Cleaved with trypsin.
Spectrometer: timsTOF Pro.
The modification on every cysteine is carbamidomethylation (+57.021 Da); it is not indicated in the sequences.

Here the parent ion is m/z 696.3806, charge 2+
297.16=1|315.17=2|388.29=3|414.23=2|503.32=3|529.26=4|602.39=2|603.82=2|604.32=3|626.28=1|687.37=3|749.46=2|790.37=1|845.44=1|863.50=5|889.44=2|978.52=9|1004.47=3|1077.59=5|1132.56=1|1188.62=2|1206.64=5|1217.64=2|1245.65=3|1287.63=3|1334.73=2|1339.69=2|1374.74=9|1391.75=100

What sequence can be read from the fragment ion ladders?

For the precursor at m/z 696.3806 in charge state 2+, the neutral mass is 1390.747 Da.

y ladder, read from the C-terminal end, beginning with water plus a proton (19.018):
y 388.29: +369.27 = an unresolved gap
y 503.32: +115.03 = D
y 602.39: +99.07 = V
y 749.46: +147.07 = F
y 863.50: +114.04 = N
y 978.52: +115.02 = D
y 1077.59: +99.07 = V
y 1206.64: +129.05 = E
y 1334.73: +128.09 = K
Gap from the last y ion to MH+: 57.02 = G

From the N-terminus, the b series, with one proton (1.007) as its origin:
b 315.17: +314.16 = perhaps K + W (order unknown)
b 414.23: +99.06 = V
b 529.26: +115.03 = D
b 790.37: +261.11 = perhaps F + N (order unknown)
b 889.44: +99.07 = V
b 1004.47: +115.03 = D
b 1132.56: +128.09 = K
b 1245.65: +113.09 = L/I
Final b -> MH+ less water: 128.09 = K

We match the spectrum to GKEVDNFVDKLK, calculated mass 1390.746 Da. Telling L from I takes more than these masses.

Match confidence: secure
Ion assignments: precursor+ 1391.75, y(8)+ 978.52, y(9)+ 1077.59, y(7)+ 863.50, y(10)+ 1206.64, b(5)+ 529.26, y(4)+ 503.32, precursor-H2O++ 687.37, b(9)+ 1004.47, y(3)+ 388.29, b(11)+ 1245.65, y(6)+ 749.46, b(4)+ 414.23, b(3)+ 315.17, y(10)-H2O+ 1188.62, y(11)+ 1334.73, y(5)+ 602.39, y(10)++ 603.82, b(8)+ 889.44, b(3)-H2O+ 297.16, b(10)+ 1132.56, b(7)+ 790.37, b(6)-NH3+ 626.28